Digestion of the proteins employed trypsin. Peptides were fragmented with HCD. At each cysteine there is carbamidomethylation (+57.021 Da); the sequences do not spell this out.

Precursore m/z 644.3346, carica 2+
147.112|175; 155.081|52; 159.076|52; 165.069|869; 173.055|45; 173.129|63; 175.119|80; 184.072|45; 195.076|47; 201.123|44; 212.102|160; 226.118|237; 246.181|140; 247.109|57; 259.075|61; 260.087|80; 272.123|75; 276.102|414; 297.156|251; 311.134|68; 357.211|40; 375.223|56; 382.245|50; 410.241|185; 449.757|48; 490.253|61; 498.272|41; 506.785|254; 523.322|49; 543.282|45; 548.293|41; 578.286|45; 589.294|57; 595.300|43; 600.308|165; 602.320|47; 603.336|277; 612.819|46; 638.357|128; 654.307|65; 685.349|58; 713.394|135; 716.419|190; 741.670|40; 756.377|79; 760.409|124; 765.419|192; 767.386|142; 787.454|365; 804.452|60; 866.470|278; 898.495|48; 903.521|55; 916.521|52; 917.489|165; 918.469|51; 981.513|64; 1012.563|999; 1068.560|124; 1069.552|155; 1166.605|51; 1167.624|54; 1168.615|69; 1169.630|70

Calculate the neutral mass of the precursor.
It comes to 1286.655 Da, via (m/z − 1.00728) × 2.

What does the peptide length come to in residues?
The peptide has 11 residues.

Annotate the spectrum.
147.11: y1
246.18: y2
375.22: y3
490.25: y4
603.34: y5
716.42: y6
787.45: y7
1012.56: y9
506.79: y9^2+
276.10: b2
357.21: y3-H2O
898.50: y8-NH3
498.27: y9-NH3^2+
212.10: b2-CH4SO
259.08: b2-NH3
297.16: int PQA
410.24: int PQAI
523.32: int PQAII

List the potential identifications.
M[Oxidation]QPQAIIDEVK
Match confidence: very high
Close rivals: -

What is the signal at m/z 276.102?
The m/z 276.102 peak is b2, meaning the first 2 residues (MQ), charge 1+.